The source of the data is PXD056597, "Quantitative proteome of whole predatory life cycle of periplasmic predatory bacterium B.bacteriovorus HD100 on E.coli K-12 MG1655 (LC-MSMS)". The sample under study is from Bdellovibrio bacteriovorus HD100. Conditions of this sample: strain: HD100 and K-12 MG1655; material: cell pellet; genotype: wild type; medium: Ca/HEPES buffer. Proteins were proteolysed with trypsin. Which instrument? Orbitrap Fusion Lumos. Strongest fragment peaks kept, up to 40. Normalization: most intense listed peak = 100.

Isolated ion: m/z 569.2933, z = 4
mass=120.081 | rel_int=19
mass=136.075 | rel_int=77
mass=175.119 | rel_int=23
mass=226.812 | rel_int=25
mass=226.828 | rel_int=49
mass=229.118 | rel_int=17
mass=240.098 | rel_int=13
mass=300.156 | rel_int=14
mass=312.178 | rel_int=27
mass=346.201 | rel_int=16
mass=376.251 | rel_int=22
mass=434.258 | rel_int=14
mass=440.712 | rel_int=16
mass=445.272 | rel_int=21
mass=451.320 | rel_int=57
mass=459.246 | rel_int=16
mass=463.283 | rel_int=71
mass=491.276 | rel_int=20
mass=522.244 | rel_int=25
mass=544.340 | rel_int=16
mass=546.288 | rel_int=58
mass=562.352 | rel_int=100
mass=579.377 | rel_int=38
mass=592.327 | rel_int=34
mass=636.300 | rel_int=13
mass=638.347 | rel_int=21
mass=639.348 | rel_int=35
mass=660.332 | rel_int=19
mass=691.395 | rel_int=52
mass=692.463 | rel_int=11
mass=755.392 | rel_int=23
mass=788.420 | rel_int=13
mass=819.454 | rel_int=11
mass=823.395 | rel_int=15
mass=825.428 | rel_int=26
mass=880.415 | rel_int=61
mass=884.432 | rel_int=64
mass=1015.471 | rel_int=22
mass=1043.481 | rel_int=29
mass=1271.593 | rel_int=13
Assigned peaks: y1 = 175.119; y2 = 312.178; y4 = 546.288; y5 = 660.332; y6 = 823.395; y7 = 880.415; y7++ = 440.712; y8 = 1043.481; y8++ = 522.244; y10 = 1271.593; y10++ = 636.300; b1 = 376.251; b2 = 463.283; b3 = 562.352; b4 = 691.395; b5 = 819.454; b2-H2O = 445.272; b3-H2O = 544.340; VE internal = 229.118; AID internal = 300.156; Imm-Y = 136.075
Proposed sequence: (tmtpro)-ASVEQAIDLYGYNPHHR
Certainty: almost certain, 99%
Modifications: a TMTpro tag on the N-terminus | Elemental formula: C95[13C]7H153N27[15N]2O30 | Calculated monoisotopic mass: 2273.1514 Da | Mass error: -3.2 ppm | Source protein: Uncharacterized protein (Bd0965, Q6MP95) | Neutral mass: 2273.144 Da